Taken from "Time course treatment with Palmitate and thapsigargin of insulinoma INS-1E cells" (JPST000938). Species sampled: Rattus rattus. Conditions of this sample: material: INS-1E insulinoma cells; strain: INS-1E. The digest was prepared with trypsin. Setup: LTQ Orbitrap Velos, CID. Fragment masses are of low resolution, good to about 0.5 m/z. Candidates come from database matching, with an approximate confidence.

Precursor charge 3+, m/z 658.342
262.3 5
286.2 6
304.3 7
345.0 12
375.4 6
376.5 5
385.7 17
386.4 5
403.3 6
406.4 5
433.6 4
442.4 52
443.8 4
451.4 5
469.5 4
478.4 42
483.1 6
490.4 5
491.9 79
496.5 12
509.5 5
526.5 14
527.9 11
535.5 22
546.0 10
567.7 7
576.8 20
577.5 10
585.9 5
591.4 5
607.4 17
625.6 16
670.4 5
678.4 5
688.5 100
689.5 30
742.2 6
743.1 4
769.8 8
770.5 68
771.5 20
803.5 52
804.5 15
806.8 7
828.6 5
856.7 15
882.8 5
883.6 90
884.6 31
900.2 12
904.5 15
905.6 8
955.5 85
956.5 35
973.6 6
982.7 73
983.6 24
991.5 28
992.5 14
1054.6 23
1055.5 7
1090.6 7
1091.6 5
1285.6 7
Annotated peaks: 262.3 is y2 | 375.4 is y3 | 490.4 is y4 | 591.4 is y5 | 688.5 is y6 | 345.0 is y6 2+ | 803.5 is y7 | 904.5 is y8 | 991.5 is y9 | 496.5 is y9 2+ | 1090.6 is y10 | 546.0 is y10 2+ | 406.4 is b1 | 607.4 is b3 | 770.5 is b4 | 883.6 is b5 | 442.4 is b5 2+ | 982.7 is b6 | 491.9 is b6 2+ | 535.5 is b7 2+ | 585.9 is b8 2+ | 856.7 is b13 2+ | 900.2 is b14 2+ | 670.4 is y6-H2O | 443.8 is y8-H2O 2+ | 973.6 is y9-H2O | 526.5 is b7-H2O 2+ | 689.5 is y6 13C | 771.5 is b4 13C | 804.5 is y7 13C | 884.6 is b5 13C | 905.6 is y8 13C | 983.6 is b6 13C | 992.5 is y9 13C | 1091.6 is y10 13C
Candidates, best first:
1. (+304.21)-TSNYLVSTDPTDLSR - almost certain, 99%
Modifications: an iTRAQ 8-plex tag on the N-terminus
Bond coverage: 13 of 14
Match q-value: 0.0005
Protein match: Tubby-like protein (Tulp3, F1M656)
Residues: 307-321
Precursor neutral mass: 1972.004 Da